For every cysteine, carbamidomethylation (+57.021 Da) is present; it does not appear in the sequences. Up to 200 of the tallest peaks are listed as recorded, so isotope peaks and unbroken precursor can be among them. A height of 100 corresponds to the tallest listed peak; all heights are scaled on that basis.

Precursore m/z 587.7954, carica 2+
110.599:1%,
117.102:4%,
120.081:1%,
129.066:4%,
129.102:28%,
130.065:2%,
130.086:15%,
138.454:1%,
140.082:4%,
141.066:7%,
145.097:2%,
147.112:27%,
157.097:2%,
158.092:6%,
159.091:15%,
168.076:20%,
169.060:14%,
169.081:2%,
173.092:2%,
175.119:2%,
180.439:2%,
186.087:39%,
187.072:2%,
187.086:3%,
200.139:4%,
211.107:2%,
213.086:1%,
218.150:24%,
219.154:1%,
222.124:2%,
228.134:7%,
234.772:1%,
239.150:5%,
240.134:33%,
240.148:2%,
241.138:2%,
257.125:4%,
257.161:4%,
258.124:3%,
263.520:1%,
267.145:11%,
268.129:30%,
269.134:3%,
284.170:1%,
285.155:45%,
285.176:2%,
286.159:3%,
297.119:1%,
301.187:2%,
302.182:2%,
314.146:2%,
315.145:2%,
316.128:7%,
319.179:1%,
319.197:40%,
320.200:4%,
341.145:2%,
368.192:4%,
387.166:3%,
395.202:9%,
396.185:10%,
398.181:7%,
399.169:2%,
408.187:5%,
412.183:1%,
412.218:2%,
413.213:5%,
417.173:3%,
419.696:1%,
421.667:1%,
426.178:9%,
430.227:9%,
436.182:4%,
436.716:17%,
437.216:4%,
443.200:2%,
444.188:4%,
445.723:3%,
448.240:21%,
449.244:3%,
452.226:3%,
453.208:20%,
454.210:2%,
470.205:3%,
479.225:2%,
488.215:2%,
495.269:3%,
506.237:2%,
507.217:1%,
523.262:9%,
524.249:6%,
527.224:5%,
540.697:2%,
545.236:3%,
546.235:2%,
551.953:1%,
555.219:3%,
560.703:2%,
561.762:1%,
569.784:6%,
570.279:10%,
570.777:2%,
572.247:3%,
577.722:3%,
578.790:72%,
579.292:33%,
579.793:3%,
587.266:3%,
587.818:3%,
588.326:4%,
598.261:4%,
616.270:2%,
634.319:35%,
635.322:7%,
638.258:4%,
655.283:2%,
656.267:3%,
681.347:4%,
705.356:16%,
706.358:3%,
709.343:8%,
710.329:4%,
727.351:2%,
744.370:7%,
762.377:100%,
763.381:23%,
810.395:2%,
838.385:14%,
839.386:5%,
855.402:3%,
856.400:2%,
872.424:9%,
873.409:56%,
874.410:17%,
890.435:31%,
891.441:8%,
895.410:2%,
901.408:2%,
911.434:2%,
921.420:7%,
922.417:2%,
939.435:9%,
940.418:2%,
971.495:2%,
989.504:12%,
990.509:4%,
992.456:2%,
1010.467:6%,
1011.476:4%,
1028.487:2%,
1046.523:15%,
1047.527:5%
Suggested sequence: QGVQGAWETAK
Probability: 99%
PTMs: none
Theoretical neutral mass: 1173.5778 Da
Precursor error: -1.4 ppm
Intensity explained: 81%
Bond coverage: 10 of 10
Species: Glycine max
Neutral mass: 1173.576 Da
Stretches of unproven order: none
Ions assigned: 147.112 -> y1, 218.150 -> y2, 319.197 -> y3, 448.240 -> y4, 634.319 -> y5, 705.356 -> y6, 762.377 -> y7, 890.435 -> y8, 445.723 -> y8^2, 989.504 -> y9, 1046.523 -> y10, 186.087 -> b2, 285.155 -> b3, 413.213 -> b4, 727.351 -> b7, 1028.487 -> b10, 129.102 -> y1-H2O, 130.086 -> y1-NH3, 200.139 -> y2-H2O, 301.187 -> y3-H2O, 430.227 -> y4-H2O, 744.370 -> y7-H2O, 872.424 -> y8-H2O, 873.409 -> y8-NH3, 436.716 -> y8-H2O^2, 971.495 -> y9-H2O, 168.076 -> b2-H2O, 169.060 -> b2-NH3, 267.145 -> b3-H2O, 268.129 -> b3-NH3, 395.202 -> b4-H2O, 396.185 -> b4-NH3, 452.226 -> b5-H2O, 453.208 -> b5-NH3, 523.262 -> b6-H2O, 524.249 -> b6-NH3, 709.343 -> b7-H2O, 710.329 -> b7-NH3, 838.385 -> b8-H2O, 939.435 -> b9-H2O, 940.418 -> b9-NH3, 1010.467 -> b10-H2O, 158.092 -> a2, 257.161 -> a3, 578.790 -> precursor-H2O^2, 129.066 -> GA internal, 145.097 -> TA-CO internal, 157.097 -> GV internal, 173.092 -> TA internal, 228.134 -> VQ internal, 257.125 -> QGA internal, 258.124 -> AW internal, 315.145 -> GAW internal, 316.128 -> WE internal, 387.166 -> AWE internal, 399.169 -> WET-H2O internal, 417.173 -> WET internal, 443.200 -> QGAW internal, 444.188 -> GAWE internal, 488.215 -> AWET internal, 159.091 -> W immonium, 169.081 -> b2-H2O iso1, 219.154 -> y2 iso1, 269.134 -> b3-NH3 iso1, 286.159 -> b3 iso1, 320.200 -> y3 iso1, 437.216 -> y8-H2O^2 iso1, 449.244 -> y4 iso1, 454.210 -> b5-NH3 iso1, 579.292 -> precursor-H2O^2 iso1, 579.793 -> precursor-H2O^2 iso2, 635.322 -> y5 iso1, 706.358 -> y6 iso1, 763.381 -> y7 iso1, 839.386 -> b8-H2O iso1, 874.410 -> y8-NH3 iso1, 891.441 -> y8 iso1, 990.509 -> y9 iso1, 1011.476 -> b10-H2O iso1, 1047.527 -> y10 iso1

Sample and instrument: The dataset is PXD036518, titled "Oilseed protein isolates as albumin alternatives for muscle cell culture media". The study tests bulk oilseed protein isolates from rapeseed, cottonseed and soybean as cheap replacements for recombinant albumin in serum-free media for bovine muscle stem cells. The isolates were characterized by shotgun proteomics to relate their protein composition to their function in culture. Experimental condition: organism: Glycine max; material: soybean protein isolate; extract: alkaline extraction, acid precipitation, soluble at pH 7.2, ultrafiltration 3 kDa. Protease used: trypsin. Instrument: Orbitrap Exploris 480, HCD.